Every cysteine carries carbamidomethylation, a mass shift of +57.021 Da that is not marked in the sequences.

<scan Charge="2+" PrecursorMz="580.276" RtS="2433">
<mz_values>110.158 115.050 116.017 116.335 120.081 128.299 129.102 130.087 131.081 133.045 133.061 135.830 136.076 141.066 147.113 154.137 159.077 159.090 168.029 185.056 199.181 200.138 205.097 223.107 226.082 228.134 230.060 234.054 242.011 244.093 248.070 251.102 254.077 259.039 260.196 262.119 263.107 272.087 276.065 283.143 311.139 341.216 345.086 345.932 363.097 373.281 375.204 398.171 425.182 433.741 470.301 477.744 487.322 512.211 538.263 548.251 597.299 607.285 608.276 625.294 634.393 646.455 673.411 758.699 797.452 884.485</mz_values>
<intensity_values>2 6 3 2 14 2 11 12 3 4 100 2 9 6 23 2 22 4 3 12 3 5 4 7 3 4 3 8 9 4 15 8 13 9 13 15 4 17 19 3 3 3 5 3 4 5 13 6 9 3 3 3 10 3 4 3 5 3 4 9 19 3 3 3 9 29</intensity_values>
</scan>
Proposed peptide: DCSYFNLIK [99%]
Mods: only the fixed ones | Monoisotopic mass: 1158.5379 Da | Explained intensity: 42% | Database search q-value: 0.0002 | Precursor neutral mass: 1158.537 Da | Residues whose order the peaks leave open: D1-C2
Ions assigned: 147.113 is y1, 260.196 is y2, 373.281 is y3, 487.322 is y4, 634.393 is y5, 797.452 is y6, 884.485 is y7, 276.065 is b2, 363.097 is b3, 129.102 is y1-H2O, 130.087 is y1-NH3, 470.301 is y4-NH3, 433.741 is y7-H2O(2+), 345.086 is b3-H2O, 248.070 is a2, 341.216 is internal NLI, 375.204 is internal FNL, 398.171 is internal SYF, 425.182 is internal YFN, 512.211 is internal SYFN, 538.263 is internal YFNL, 120.081 is imm(F), 136.076 is imm(Y)

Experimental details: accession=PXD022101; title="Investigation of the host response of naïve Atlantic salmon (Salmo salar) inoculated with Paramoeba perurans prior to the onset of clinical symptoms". In terms of species, the sample is from Salmo salar. Serum diluted in Tris/SDS buffer, reduced with DTT, FASP clean-up, iodoacetamide alkylation, trypsin digestion, C18 StageTip desalting; 60 min C18 nanoLC gradient, Q Exactive data-dependent top-12 HCD, label-free. For digestion, trypsin was used. Instrument: Q Exactive (fragmentation by HCD).